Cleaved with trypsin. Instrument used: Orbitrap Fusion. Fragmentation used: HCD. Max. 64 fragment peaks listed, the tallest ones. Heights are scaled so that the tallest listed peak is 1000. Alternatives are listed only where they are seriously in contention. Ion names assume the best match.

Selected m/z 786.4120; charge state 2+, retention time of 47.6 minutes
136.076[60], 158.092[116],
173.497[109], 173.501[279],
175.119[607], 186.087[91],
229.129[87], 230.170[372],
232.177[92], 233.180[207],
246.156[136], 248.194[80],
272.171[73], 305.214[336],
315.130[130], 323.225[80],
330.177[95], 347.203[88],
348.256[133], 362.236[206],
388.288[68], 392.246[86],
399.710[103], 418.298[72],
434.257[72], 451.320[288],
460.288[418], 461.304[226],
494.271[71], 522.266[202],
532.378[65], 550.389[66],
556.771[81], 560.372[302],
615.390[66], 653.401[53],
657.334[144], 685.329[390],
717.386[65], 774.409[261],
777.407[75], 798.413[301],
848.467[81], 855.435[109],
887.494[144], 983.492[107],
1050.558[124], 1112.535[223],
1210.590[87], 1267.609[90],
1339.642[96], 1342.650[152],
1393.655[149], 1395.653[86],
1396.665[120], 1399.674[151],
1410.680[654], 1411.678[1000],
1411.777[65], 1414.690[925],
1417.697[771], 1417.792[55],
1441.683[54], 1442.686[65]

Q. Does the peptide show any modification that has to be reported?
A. Yes. Reportable: a TMTpro tag on the N-terminus and carbamidomethylation on C2.

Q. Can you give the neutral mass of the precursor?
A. 1570.809 Da, obtained as 2 × (m/z − 1.00728).

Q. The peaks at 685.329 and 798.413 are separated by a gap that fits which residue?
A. Taking the difference yields 113.084, in agreement with leucine or isoleucine (L/I), residue mass 113.084.

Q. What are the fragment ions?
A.
| m/z | ion |
|---|---|
| 136.08 | Y immonium |
| 158.09 | y(1)-NH3 |
| 175.12 | y(1) |
| 229.13 | y(2)-NH3 |
| 246.16 | y(2) |
| 305.21 | cleaved tag |
| 315.13 | internal-GQE |
| 330.18 | y(3)-NH3 |
| 347.20 | y(3) |
| 362.24 | b(1) |
| 460.29 | y(4) |
| 494.27 | a(2) |
| 522.27 | b(2) |
| 657.33 | a(3) |
| 685.33 | b(3) |
| 717.39 | y(6) |
| 774.41 | y(7) |
| 777.41 | precursor-H2O^2+ |
| 798.41 | b(4) |
| 855.44 | b(5) |
| 887.49 | y(8) |
| 983.49 | b(6) |
| 1050.56 | y(9) |
| 1112.54 | b(7) |
| 1210.59 | y(10) |

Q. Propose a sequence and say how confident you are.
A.
1. [+304.2071]-GC[+57.0215]YIGQELTAR [0.99]

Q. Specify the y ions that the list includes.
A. y1, y2, y3, y4, y6, y7, y8, y9 and y10.

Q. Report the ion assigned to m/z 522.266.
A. The signal at m/z 522.266 is annotated b(2): the first 2 residues (GC), charge 1+.